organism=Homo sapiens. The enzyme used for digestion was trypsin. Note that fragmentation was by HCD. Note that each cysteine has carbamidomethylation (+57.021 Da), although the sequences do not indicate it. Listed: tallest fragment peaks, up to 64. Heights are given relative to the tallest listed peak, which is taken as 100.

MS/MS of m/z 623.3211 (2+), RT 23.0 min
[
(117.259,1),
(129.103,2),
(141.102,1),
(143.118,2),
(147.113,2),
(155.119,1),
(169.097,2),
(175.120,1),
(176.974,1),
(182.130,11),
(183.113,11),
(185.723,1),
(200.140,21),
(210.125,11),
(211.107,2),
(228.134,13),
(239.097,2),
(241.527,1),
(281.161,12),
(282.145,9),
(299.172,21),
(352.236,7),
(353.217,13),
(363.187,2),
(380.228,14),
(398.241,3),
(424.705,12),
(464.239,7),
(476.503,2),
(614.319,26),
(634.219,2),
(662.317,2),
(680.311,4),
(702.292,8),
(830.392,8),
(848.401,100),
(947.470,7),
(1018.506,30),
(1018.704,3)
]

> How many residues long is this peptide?
The peptide is 12 residues long.

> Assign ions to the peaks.
- 147.113: y1
- 363.187: y3
- 464.239: y4
- 680.311: y6
- 848.401: y8
- 424.705: y8²⁺
- 947.470: y9
- 1018.506: y10
- 228.134: b2
- 299.172: b3
- 398.241: b4
- 129.103: y1-H2O
- 830.392: y8-H2O
- 210.125: b2-H2O
- 211.107: b2-NH3
- 281.161: b3-H2O
- 282.145: b3-NH3
- 380.228: b4-H2O
- 200.140: a2
- 614.319: precursor-H2O²⁺
- 141.102: internal-PA-CO
- 169.097: internal-PA

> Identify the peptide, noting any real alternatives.
QVAVPATDTTDK 0.99